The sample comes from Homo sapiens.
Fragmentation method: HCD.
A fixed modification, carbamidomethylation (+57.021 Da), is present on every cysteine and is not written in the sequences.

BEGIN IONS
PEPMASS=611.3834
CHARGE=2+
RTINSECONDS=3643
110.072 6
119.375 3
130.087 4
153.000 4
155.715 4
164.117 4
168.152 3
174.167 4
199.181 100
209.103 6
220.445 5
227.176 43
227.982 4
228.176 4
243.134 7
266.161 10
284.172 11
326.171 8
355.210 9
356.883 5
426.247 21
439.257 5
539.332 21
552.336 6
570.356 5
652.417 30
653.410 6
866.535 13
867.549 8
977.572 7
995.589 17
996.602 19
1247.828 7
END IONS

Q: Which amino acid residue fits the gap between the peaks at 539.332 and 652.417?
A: Gap: 113.085 | Match: leucine or isoleucine (L/I) | Residue mass: 113.084

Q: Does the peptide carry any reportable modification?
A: No reportable modification.

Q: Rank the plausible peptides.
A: LLETLLLAAHK (confidence 0.99)

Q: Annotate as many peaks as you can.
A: 284.172 -> y2, 355.210 -> y3, 426.247 -> y4, 539.332 -> y5, 652.417 -> y6, 995.589 -> y9, 227.176 -> b2, 570.356 -> b5, 867.549 -> b8, 130.087 -> y1-NH3, 266.161 -> y2-H2O, 977.572 -> y9-H2O, 439.257 -> b4-H2O, 552.336 -> b5-H2O, 199.181 -> a2, 209.103 -> int. AH, 243.134 -> int. LE, 110.072 -> imm(H)

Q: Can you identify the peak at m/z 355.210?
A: m/z 355.210 is labelled y3, which refers to the last 3 residues (AHK), charge 1+.